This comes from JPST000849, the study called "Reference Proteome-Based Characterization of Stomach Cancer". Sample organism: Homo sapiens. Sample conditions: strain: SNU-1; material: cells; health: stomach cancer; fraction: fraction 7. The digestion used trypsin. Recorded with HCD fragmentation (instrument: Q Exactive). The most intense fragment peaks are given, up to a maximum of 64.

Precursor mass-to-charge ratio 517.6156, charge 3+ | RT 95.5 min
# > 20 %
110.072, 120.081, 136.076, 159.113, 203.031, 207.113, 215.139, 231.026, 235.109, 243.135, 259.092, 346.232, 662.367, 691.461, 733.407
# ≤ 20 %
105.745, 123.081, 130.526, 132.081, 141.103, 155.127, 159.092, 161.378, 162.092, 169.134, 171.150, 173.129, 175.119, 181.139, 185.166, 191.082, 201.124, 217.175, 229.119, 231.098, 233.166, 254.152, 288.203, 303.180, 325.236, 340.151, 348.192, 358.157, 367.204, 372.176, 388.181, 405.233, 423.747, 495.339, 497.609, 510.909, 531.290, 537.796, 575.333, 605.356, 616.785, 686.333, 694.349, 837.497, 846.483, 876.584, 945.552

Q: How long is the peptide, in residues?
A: It has 14 residues.

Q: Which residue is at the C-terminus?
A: Arginine [R].

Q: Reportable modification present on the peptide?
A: Yes. Reportable: a heavy SILAC label on R14.

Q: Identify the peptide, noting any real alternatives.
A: SFLEEVLASGLHSR[Label:13C(6)]
Chance of being right: 99%

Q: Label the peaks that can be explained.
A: 110.07 imm H | 120.08 imm F | 181.14 y1 | 207.11 a2 | 235.11 b2 | 348.19 b3 | 367.20 y7^2 | 372.18 LEE internal | 405.23 y3 | 423.75 y8^2 | 537.80 y10^2 | 575.33 y5 | 662.37 y6 | 733.41 y7 | 846.48 y8 | 945.55 y9

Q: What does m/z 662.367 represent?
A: m/z 662.367 is due to y6, that is, the last 6 residues (SGLHSR), charge 1+.